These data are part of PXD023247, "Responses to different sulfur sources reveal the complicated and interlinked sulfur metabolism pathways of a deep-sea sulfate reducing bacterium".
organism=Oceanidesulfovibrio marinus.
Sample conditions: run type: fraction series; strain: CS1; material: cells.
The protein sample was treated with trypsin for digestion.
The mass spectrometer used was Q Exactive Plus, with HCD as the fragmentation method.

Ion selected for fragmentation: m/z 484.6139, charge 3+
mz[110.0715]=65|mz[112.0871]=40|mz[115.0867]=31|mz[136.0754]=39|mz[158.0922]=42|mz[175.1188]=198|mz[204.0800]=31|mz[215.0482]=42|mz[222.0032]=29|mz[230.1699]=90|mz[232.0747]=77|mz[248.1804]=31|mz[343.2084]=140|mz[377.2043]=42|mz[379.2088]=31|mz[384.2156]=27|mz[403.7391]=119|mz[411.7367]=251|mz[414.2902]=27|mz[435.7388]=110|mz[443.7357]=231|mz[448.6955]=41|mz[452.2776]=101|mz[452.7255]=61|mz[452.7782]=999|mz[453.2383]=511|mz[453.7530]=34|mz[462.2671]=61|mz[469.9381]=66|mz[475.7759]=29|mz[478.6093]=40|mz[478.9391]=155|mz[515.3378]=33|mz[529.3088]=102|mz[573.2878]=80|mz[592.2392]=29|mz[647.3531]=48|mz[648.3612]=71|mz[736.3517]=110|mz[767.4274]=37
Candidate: [TMT6plex]-AITHDRPGVTR
Estimated confidence: 0.99
Chemical formula: C59[13C]4H107N20[15N]O18
Calculated monoisotopic mass: 1450.8207 Da
Share of listed intensity explained: 25%
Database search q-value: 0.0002
Precursor neutral mass: 1450.820 Da
Assignments:
imm. H: 110.0715
imm. R-NH3: 112.0871
y1-NH3: 158.0922
y1: 175.1188
intact tag: 230.1699
y6^2+: 343.2084
b5^2+: 384.2156
b2: 414.2902
b6-NH3^2+: 453.7530
b6^2+: 462.2671
precursor-H2O^3+: 478.6093
precursor-NH3^3+: 478.9391
b3: 515.3378
y5: 529.3088
b5: 767.4274